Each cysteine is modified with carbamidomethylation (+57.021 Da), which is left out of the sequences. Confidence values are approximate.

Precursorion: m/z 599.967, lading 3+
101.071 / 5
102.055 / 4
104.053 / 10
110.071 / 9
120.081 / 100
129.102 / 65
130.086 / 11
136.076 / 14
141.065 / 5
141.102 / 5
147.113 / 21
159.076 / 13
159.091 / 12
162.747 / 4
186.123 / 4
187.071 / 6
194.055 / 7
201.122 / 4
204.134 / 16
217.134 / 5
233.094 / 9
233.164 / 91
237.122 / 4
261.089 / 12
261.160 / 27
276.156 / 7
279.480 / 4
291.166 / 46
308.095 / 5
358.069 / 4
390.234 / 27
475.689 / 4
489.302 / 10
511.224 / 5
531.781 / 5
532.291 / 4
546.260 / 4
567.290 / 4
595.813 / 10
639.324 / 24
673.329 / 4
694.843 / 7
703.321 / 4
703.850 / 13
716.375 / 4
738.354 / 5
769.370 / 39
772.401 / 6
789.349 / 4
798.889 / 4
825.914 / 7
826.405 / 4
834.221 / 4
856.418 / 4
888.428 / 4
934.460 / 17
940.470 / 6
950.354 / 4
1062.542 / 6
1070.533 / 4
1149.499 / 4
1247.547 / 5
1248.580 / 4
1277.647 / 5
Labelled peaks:
  147.113 y1 +K
  204.134 y2 +G
  291.166 y3 +S
  390.234 y4 +V
  489.302 y5 +V
  934.460 y9
  531.781 y10^2 +K
  595.813 y12^2 +GA
  1277.647 y13 +S
  639.324 y13^2
  703.850 y14^2 +E
  769.370 y15^2 +M
  825.914 y16^2 +I
  261.160 b2 +FI
  129.102 y1-H2O
  130.086 y1-NH3
  186.123 y2-H2O
  694.843 y14-H2O^2
  233.164 a2
  233.094 int(ME-CO)
  261.089 int(ME)
  102.055 imm E
  104.053 imm M
  120.081 imm F
Potential peptides: {"FIMESGAKGCEVVVSGK": 0.99}
Modifications: only the fixed ones; Formula: C77H128N20O25S2; Matched intensity: 73%; Bonds covered: 12 of 16; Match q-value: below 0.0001; Protein: Small ribosomal subunit protein uS3 (RPS3, P23396); Protein positions: 125-141; Taxon: Homo sapiens; Precursor neutral mass: 1796.879 Da

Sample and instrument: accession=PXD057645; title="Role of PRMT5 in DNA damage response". Species sampled: Homo sapiens. Sample details: treatment: untreated. Proteins were proteolysed with trypsin. MS2 spectra: HCD, acquired on Orbitrap Exploris 240.